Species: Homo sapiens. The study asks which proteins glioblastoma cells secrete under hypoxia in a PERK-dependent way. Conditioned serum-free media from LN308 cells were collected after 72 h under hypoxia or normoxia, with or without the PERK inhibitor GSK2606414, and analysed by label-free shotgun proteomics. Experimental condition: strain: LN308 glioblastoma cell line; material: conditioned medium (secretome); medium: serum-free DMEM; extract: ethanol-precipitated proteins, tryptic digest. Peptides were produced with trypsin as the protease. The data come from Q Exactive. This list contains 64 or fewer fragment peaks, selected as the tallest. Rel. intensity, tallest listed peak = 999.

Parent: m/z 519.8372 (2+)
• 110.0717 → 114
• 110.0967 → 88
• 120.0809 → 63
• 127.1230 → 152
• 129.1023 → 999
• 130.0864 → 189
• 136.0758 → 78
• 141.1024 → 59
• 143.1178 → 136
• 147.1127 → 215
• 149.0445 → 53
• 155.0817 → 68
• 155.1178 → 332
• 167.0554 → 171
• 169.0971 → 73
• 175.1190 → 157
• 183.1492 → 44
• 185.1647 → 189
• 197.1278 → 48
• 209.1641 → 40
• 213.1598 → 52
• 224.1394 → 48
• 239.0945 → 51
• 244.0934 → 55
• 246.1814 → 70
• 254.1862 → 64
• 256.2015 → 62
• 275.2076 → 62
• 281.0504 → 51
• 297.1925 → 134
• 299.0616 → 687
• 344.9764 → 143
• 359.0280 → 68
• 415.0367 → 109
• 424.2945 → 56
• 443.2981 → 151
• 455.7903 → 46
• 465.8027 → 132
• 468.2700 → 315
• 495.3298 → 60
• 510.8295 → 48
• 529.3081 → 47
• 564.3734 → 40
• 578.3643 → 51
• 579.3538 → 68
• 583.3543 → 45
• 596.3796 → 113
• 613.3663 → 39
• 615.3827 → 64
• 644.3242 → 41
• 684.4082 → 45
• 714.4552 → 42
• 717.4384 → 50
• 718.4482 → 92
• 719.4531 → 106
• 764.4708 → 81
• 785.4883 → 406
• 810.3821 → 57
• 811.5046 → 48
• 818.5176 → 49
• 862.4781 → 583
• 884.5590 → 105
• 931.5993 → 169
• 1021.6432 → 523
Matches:
1. [Delta:H(2)C(2)]-KVAVATPAKK [high]
PTMs: an acetaldehyde adduct on the N-terminus
Precursor mass error: +0.1 ppm
Intensity explained: 39%
Cleavages seen: 8 of 9
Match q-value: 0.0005
Source protein: Nucleolin (NCL, P19338)
Residues: 71-80
Measured neutral mass: 1037.660 Da
Labelled peaks: 127.1230 a1, 129.1023 y1-H2O, 130.0864 y1-NH3, 147.1127 y1, 155.1178 b1, 254.1862 b2, 275.2076 y2, 297.1925 int PAK, 424.2945 b4, 443.2981 y4, 495.3298 b5, 510.8295 precursor-H2O(2+), 578.3643 b6-H2O, 579.3538 b6-NH3, 596.3796 b6, 615.3827 y6, 714.4552 y7, 764.4708 b8, 785.4883 y8, 884.5590 y9